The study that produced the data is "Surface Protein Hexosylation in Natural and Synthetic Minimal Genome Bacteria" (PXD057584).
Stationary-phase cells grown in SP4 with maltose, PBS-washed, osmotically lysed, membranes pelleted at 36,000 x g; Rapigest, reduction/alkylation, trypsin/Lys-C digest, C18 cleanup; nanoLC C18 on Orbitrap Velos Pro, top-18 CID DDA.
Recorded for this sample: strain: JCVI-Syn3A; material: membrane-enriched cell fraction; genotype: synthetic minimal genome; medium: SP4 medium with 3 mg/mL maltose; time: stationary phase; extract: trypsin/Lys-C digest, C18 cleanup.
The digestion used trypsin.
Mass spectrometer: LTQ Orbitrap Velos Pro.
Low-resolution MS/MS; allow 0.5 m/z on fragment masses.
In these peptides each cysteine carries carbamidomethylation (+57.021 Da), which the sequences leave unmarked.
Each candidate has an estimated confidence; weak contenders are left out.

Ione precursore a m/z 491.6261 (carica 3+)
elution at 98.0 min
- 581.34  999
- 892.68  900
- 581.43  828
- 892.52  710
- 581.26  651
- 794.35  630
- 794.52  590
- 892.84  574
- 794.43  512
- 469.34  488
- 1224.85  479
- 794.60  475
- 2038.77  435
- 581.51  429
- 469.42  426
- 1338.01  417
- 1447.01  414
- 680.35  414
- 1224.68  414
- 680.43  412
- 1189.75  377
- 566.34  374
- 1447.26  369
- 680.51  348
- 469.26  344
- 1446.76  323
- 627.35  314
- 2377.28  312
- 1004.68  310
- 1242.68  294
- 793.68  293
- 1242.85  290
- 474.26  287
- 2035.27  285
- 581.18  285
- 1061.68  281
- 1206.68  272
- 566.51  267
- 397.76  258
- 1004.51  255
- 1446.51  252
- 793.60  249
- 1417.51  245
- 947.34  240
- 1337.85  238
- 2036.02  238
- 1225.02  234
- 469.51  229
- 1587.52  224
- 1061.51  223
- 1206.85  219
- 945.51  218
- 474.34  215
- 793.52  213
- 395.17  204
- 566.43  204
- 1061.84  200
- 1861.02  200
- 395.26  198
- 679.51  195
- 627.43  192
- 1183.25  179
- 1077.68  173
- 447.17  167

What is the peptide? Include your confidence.
KLNIPLNVWTFK
How sure: confident, 99%
Competing matches: none

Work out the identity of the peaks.
581.34 [y4] | 892.68 [b8] | 794.35 [y6] | 469.34 [b4] | 680.35 [y5] | 566.34 [b5] | 1004.68 [y8] | 793.68 [b7] | 1061.68 [b9-NH3] | 395.17 [y3] | 679.51 [b6] | 447.17 [b8++]

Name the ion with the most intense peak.
m/z 581.34 is assigned as y4, that is, the last 4 residues (WTFK), charge 1+.

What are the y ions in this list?
y3, y4, y5, y6 and y8.